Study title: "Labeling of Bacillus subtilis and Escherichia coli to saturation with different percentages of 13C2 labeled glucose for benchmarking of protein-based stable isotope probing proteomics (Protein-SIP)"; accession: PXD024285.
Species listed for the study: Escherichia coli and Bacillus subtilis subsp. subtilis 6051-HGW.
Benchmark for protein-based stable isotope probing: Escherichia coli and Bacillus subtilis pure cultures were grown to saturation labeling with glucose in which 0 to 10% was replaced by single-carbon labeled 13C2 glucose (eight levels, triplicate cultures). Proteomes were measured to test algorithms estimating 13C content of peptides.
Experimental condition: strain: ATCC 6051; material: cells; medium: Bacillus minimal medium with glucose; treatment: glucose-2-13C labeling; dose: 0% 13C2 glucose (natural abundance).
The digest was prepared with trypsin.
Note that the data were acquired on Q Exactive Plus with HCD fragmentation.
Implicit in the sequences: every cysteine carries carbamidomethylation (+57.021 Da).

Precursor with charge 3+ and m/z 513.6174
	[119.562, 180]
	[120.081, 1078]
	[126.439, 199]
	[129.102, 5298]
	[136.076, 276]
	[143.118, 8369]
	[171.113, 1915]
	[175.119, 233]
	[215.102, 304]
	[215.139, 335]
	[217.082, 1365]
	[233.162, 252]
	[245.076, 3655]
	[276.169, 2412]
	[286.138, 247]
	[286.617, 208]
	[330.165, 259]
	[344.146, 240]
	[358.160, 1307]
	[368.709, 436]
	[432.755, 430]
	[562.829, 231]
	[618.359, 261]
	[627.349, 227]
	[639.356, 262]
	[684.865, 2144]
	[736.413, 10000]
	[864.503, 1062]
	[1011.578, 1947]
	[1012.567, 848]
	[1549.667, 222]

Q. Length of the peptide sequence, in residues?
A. 13 amino acid residues.

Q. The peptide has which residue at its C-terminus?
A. It is arginine (R).

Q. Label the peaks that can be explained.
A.
175.119: y1
639.356: y5
736.413: y6
368.709: y6^2
864.503: y7
432.755: y7^2
1011.578: y8
562.829: y9^2
627.349: y10^2
684.865: y11^2
171.113: b2
286.138: b3
618.359: y10-H2O^2
143.118: a2
215.102: internal-VD
217.082: internal-DE-CO
245.076: internal-DE
276.169: internal-FK
344.146: internal-VDE
358.160: internal-DEI
120.081: imm. F

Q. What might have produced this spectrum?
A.
1. AVDEIFKPGLFFR: 0.99

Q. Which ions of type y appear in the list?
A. y1, y5, y6, y7, y8, y9, y10 and y11.